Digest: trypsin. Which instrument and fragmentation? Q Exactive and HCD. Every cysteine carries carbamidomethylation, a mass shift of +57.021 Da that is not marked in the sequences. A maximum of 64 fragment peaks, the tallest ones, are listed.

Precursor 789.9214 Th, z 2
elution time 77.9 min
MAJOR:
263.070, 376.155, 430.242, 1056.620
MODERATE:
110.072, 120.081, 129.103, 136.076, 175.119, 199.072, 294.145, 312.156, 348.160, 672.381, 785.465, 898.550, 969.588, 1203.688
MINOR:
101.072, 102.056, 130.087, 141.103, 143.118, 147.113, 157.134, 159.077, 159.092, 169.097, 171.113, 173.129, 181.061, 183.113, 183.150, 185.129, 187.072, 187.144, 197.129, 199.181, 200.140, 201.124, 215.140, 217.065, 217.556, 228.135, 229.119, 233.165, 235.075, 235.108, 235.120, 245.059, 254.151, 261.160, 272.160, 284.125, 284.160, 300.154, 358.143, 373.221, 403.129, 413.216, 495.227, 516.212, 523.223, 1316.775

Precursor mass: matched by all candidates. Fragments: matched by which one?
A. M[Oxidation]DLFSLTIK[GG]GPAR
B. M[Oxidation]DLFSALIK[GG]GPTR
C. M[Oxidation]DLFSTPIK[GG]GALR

Candidate B.

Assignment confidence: very strong, 99%
Assignments: 120.081: immonium F | 157.134: internal AL-CO | 159.077: internal SA | 175.119: y1 | 185.129: internal AL | 199.072: b2-CH4SO | 201.124: internal DL-CO | 229.119: internal DL | 233.165: internal LF-CO | 235.075: a2 | 235.108: internal FS | 245.059: b2-H2O | 254.151: internal SAL-H2O | 261.160: internal LF | 263.070: b2 | 272.160: internal SAL | 312.156: b3-CH4SO | 348.160: a3 | 358.143: b3-H2O | 373.221: y3 | 376.155: b3 | 413.216: y4-NH3 | 430.242: y4 | 495.227: a4 | 523.223: b4 | 672.381: y5 | 785.465: y6 | 898.550: y7 | 969.588: y8 | 1056.620: y9 | 1203.688: y10 | 1316.775: y11